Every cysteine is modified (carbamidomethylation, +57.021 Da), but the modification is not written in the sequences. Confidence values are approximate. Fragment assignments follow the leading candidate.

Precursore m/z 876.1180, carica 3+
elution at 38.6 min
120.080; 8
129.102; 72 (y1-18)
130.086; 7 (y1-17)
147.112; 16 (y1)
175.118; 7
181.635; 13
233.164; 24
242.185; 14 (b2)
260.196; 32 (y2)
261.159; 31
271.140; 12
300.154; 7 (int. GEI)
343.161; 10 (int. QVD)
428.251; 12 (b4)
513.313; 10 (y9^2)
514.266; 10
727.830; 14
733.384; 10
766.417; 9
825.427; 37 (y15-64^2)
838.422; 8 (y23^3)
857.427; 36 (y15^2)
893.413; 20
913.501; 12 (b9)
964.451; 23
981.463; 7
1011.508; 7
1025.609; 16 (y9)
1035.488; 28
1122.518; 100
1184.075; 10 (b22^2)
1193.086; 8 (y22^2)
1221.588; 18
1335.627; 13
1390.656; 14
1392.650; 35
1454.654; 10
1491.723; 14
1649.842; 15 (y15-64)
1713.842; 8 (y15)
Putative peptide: LKGEIDASVPEM(+15.99)EADLRGPQVDIK (probable, 90%)
Modifications: oxidation on M12
Molecular formula: C112H188N30O40S
Mass error: +0.1 ppm
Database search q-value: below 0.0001
Species: Mus musculus
Precursor neutral mass: 2625.332 Da
Residues whose order the peaks leave open: G3-E4, I5-V9, P10-D15, L16-D22
Likely also present: IFVGNVSAACTSQELR (2+), giving y1 175.118, b2 261.159, y6 733.384, y7 893.413, y8 964.451, y9 1035.488, y10 1122.518, y11 1221.588, b13 1335.627, y13 1392.650, y14 1491.723

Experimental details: The sample was obtained from Mus musculus. Conditions of this sample: material: keratinocytes; genotype: Cre-inducible TurboID-MAP3K1 transgenic. Proteins were subjected to digestion with trypsin. Setup: Orbitrap Eclipse, HCD.